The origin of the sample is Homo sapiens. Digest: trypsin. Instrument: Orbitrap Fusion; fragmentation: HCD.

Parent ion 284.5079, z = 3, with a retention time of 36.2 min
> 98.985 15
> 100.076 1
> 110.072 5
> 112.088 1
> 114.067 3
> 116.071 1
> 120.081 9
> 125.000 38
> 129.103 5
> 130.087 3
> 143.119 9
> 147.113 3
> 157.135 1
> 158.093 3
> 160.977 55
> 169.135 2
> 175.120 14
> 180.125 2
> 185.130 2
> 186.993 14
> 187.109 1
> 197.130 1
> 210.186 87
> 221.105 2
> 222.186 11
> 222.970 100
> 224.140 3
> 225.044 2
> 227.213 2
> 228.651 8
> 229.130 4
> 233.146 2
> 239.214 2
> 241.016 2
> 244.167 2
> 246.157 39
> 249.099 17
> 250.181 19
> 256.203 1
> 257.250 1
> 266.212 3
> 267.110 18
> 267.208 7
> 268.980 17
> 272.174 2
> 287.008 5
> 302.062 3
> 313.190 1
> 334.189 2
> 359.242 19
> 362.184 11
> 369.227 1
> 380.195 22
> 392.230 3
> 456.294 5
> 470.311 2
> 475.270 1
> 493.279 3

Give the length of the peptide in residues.
7 residues.

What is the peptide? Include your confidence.
EHLLLAR
How sure: 95%

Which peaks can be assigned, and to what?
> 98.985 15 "n/a"
> 100.076 1 "n/a"
> 110.072 5 "immonium H"
> 112.088 1 "immonium R-NH3"
> 114.067 3 "n/a"
> 116.071 1 "n/a"
> 120.081 9 "n/a"
> 125.000 38 "n/a"
> 129.103 5 "n/a"
> 130.087 3 "n/a"
> 143.119 9 "n/a"
> 147.113 3 "n/a"
> 157.135 1 "n/a"
> 158.093 3 "y1-NH3"
> 160.977 55 "n/a"
> 169.135 2 "n/a"
> 175.120 14 "y1"
> 180.125 2 "y3(2+)"
> 185.130 2 "n/a"
> 186.993 14 "n/a"
> 187.109 1 "n/a"
> 197.130 1 "n/a"
> 210.186 87 "n/a"
> 221.105 2 "n/a"
> 222.186 11 "n/a"
> 222.970 100 "n/a"
> 224.140 3 "n/a"
> 225.044 2 "n/a"
> 227.213 2 "n/a"
> 228.651 8 "n/a"
> 229.130 4 "y2-NH3"
> 233.146 2 "n/a"
> 239.214 2 "n/a"
> 241.016 2 "n/a"
> 244.167 2 "n/a"
> 246.157 39 "y2"
> 249.099 17 "b2-H2O"
> 250.181 19 "n/a"
> 256.203 1 "n/a"
> 257.250 1 "n/a"
> 266.212 3 "n/a"
> 267.110 18 "b2"
> 267.208 7 "n/a"
> 268.980 17 "n/a"
> 272.174 2 "n/a"
> 287.008 5 "n/a"
> 302.062 3 "n/a"
> 313.190 1 "n/a"
> 334.189 2 "n/a"
> 359.242 19 "y3"
> 362.184 11 "b3-H2O"
> 369.227 1 "n/a"
> 380.195 22 "b3"
> 392.230 3 "n/a"
> 456.294 5 "n/a"
> 470.311 2 "n/a"
> 475.270 1 "b4-H2O"
> 493.279 3 "b4"

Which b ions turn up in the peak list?
b2, b3 and b4.

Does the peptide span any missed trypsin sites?
No missed sites.